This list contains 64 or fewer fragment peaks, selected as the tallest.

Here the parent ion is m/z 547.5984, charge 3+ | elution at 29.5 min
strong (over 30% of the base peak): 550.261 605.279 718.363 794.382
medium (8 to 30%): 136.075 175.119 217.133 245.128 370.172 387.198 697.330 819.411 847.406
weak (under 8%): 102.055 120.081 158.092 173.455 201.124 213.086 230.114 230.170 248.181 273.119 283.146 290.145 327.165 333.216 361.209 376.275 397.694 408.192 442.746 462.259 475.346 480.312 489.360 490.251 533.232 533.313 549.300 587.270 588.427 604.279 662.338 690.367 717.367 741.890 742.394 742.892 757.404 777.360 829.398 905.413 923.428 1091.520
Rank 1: [+229.1629]-MEDLEPFYPDR
Assignment confidence: 99%
Mods: a TMT 6/10/11-plex tag on the N-terminus
Precursor mass error: -1.3 ppm
Share of listed intensity explained: 91%
Bonds covered: 10 of 10
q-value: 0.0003
Observed mass: 1639.773 Da
Fragment assignments: 102.055: immonium E, 120.081: immonium F, 136.075: immonium Y, 158.092: y1-NH3, 175.119: y1, 213.086: internal PD, 217.133: internal PF-CO, 230.170: intact tag, 245.128: internal PF, 273.119: y2-NH3, 290.145: y2, 333.216: a1, 361.209: b1, 370.172: y3-NH3, 387.198: y3, 397.694: y6^2+, 408.192: internal PFY, 462.259: a2, 490.251: b2, 533.232: y4-NH3, 550.261: y4, 587.270: b3-H2O, 605.279: b3, 690.367: a4, 697.330: y5, 718.363: b4, 777.360: y6-NH3, 794.382: y6, 819.411: a5, 829.398: b5-H2O, 847.406: b5, 905.413: y7-H2O, 923.428: y7, 1091.520: b7

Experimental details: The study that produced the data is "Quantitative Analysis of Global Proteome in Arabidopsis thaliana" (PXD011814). The sample derives from Arabidopsis thaliana. Sample conditions: material: seedling. Cleaved with trypsin. Tandem mass spectra were obtained on Q Exactive by means of HCD fragmentation.